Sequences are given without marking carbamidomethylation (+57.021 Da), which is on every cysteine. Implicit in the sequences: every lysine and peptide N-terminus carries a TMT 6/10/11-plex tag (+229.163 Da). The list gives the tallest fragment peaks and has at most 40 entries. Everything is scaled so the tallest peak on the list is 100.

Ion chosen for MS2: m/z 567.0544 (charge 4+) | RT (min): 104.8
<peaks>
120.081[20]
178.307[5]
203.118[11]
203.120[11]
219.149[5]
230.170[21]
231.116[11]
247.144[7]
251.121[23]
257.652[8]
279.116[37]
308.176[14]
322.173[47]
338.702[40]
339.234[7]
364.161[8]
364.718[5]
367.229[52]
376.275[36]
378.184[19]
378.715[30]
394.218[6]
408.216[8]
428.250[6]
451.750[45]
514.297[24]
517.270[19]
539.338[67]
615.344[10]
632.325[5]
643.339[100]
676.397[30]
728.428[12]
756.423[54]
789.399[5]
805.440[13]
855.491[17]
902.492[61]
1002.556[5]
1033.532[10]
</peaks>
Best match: HFELVFMVMPEHYK
ID confidence: 0.99
Modified residues: only the fixed ones | Molecular formula: C102[13C]8H163N21[15N]2O24S2 | Theoretical neutral mass: 2264.1892 Da | Precursor mass error: -0.3 ppm | Matched intensity: 95% | Backbone bonds with an ion: 12 of 13 | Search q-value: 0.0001 | Precursor neutral mass: 2264.188 Da | Stretches of unproven order: M7-V8
Peaks accounted for: 376.275 y1 | 539.338 y2 | 676.397 y3 | 338.702 y3++ | 805.440 y4 | 902.492 y5 | 451.750 y5++ | 1033.532 y6 | 517.270 y6++ | 632.325 y8++ | 367.229 b1 | 514.297 b2 | 257.652 b2++ | 643.339 b3 | 322.173 b3++ | 756.423 b4 | 378.715 b4++ | 855.491 b5 | 428.250 b5++ | 1002.556 b6 | 394.218 y4-H2O++ | 339.234 a1 | 615.344 a3 | 728.428 a4 | 203.120 internal MV-CO | 219.149 internal VF-CO | 231.116 internal MV | 247.144 internal VF | 251.121 internal FM-CO | 279.116 internal FM | 364.161 internal PEH | 378.184 internal VFM | 120.081 imm. F | 230.170 cleaved tag

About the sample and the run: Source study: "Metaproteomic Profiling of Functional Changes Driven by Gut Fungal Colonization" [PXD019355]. Sampled organism(s): Mus musculus. The sample: material: jejunal tissue. The peptides come from proteins digested with trypsin. Instrument: Orbitrap Fusion Lumos; fragmentation: HCD.